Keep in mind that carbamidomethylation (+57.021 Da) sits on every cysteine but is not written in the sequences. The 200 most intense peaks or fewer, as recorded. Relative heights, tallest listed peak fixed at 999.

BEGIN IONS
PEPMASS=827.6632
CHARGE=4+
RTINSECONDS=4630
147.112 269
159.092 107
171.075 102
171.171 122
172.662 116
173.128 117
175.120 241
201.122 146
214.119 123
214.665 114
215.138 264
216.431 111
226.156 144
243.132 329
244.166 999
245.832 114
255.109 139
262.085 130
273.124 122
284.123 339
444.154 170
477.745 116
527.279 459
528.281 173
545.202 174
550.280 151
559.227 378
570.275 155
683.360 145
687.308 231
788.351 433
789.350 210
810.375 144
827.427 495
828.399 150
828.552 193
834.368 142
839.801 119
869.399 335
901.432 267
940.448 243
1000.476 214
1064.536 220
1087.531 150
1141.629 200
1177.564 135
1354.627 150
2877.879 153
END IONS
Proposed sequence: ITDNDIQSLVLEIEGTNVSTTYITCPADPK, probable
Modifications: only the fixed ones
Molecular formula: C142H231N35O53S
Theoretical neutral mass: 3306.6177 Da
Error: +1.8 ppm
Share of listed intensity explained: 54%
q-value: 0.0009
Neutral mass: 3306.624 Da
Residues whose order the peaks leave open: I1-T2, D3-D5, I6-L9, V10-Y22, P26-D28
What each peak is: y1 at 147.112 | int SL-28 at 173.128 | int SL at 201.122 | int NV at 214.119 | b2 at 215.138 | int LE at 243.132 | y2 at 244.166 | int TC at 262.085 | int PAD at 284.123 | int CPAD at 444.154 | y5 at 527.279 | y5 13C at 528.281 | b5 at 559.227 | y6 at 687.308 | y7 at 788.351 | y7 13C at 789.350 | b8-18 at 869.399 | y8 at 901.432 | b9 at 1000.476

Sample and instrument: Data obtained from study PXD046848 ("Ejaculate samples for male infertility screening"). The sample under study is from Homo sapiens. The sample: material: spermatozoa; clinical group: healthy normozoospermic fertile. Digestion enzyme: trypsin. Measurements were performed with Q Exactive HF as the instrument.